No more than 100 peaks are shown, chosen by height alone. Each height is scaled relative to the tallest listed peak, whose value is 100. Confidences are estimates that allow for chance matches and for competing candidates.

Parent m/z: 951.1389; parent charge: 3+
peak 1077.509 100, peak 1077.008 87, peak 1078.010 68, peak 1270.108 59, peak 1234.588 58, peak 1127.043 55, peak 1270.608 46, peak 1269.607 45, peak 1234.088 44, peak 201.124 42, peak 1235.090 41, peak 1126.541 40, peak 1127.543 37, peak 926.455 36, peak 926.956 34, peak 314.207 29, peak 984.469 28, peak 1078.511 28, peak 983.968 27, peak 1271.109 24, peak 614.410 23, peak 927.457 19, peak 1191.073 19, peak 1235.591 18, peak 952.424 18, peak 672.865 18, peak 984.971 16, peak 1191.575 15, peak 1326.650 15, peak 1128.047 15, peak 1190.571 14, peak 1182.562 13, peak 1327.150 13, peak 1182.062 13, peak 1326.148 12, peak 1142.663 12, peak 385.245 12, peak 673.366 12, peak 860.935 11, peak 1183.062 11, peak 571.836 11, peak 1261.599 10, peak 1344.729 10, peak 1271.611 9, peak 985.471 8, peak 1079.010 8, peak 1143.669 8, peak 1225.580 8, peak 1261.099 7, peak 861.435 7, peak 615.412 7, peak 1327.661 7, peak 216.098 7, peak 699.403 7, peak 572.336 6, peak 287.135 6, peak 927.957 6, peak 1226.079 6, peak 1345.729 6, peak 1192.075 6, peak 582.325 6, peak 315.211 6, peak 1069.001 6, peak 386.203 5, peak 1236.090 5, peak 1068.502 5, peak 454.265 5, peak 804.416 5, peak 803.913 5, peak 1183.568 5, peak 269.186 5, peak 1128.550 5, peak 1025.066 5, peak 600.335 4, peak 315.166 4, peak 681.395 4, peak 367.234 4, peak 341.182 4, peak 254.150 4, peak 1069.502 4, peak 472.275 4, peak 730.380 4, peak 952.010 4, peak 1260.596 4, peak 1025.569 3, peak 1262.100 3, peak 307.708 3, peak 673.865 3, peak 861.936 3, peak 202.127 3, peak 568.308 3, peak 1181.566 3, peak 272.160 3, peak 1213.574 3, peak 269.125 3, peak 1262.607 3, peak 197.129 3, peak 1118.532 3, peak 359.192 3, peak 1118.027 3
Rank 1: SLIASQVWDMNFDSDSNVIDVAIRR
Est. probability: 0.99
Formula: C123H195N35O41S; Calculated mass: 2850.3970 Da; Explained intensity: 95%; Protein: Response regulator (copR, Q0JZ56); Residues the ladder does not order: S1-L2, S14-D15, S16-D20, V21-R25
Fragment annotation: 614.410 (y5), 307.708 (y5++), 1142.663 (y10), 571.836 (y10++), 1344.729 (y12), 672.865 (y12++), 730.380 (y13++), 803.913 (y14++), 860.935 (y15++), 926.455 (y16++), 983.968 (y17++), 1077.008 (y18++), 1126.541 (y19++), 1190.571 (y20++), 1234.088 (y21++), 1269.607 (y22++), 1326.148 (y23++), 201.124 (b2), 314.207 (b3), 385.245 (b4), 472.275 (b5), 600.335 (b6), 699.403 (b7), 1068.502 (y18-NH3++), 1181.566 (y20-H2O++), 1182.062 (y20-NH3++), 1225.580 (y21-NH3++), 1260.596 (y22-H2O++), 1261.099 (y22-NH3++), 367.234 (b4-H2O), 454.265 (b5-H2O), 582.325 (b6-H2O), 681.395 (b7-H2O), 216.098 (internal-SQ), 254.150 (internal-IAS-H2O), 269.125 (internal-ASQ-H2O), 272.160 (internal-IAS), 287.135 (internal-ASQ), 315.166 (internal-SQV), 386.203 (internal-ASQV), 202.127 (b2 13C), 315.211 (b3 13C), 572.336 (y10++ 13C), 615.412 (y5 13C), 673.366 (y12++ 13C), 673.865 (y12++ 13C2), 804.416 (y14++ 13C), 861.435 (y15++ 13C), 861.936 (y15++ 13C2), 926.956 (y16++ 13C), 927.457 (y16++ 13C2), 927.957 (y16++ 13C3), 984.469 (y17++ 13C), 984.971 (y17++ 13C2), 985.471 (y17++ 13C3), 1069.001 (y18-NH3++ 13C), 1069.502 (y18-NH3++ 13C2), 1077.509 (y18++ 13C), 1078.010 (y18++ 13C2), 1078.511 (y18++ 13C3), 1127.043 (y19++ 13C), 1127.543 (y19++ 13C2), 1128.047 (y19++ 13C3), 1143.669 (y10 13C), 1182.562 (y20-NH3++ 13C), 1183.062 (y20-NH3++ 13C2), 1183.568 (y20-NH3++ 13C3), 1191.073 (y20++ 13C), 1191.575 (y20++ 13C2), 1192.075 (y20++ 13C3), 1226.079 (y21-NH3++ 13C), 1234.588 (y21++ 13C), 1235.090 (y21++ 13C2), 1235.591 (y21++ 13C3), 1261.599 (y22-NH3++ 13C), 1262.100 (y22-NH3++ 13C2), 1262.607 (y22-NH3++ 13C3), 1270.108 (y22++ 13C), 1270.608 (y22++ 13C2), 1271.109 (y22++ 13C3), 1326.650 (y23++ 13C), 1327.150 (y23++ 13C2), 1327.661 (y23++ 13C3), 1345.729 (y12 13C)

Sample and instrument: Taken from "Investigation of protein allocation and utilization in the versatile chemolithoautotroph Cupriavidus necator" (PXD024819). The sample analysed here came from Cupriavidus necator H16. Sample conditions: strain: H16 (DSM 428); genome: GCA_000009285.2; material: whole cells; setting: chemostat steady state; medium: minimal medium, ammonium limitation (fructose carbon source); dilution rate: 0.20 per hour. The sample was digested using trypsin. Fragmentation by HCD; spectra measured on Q Exactive HF.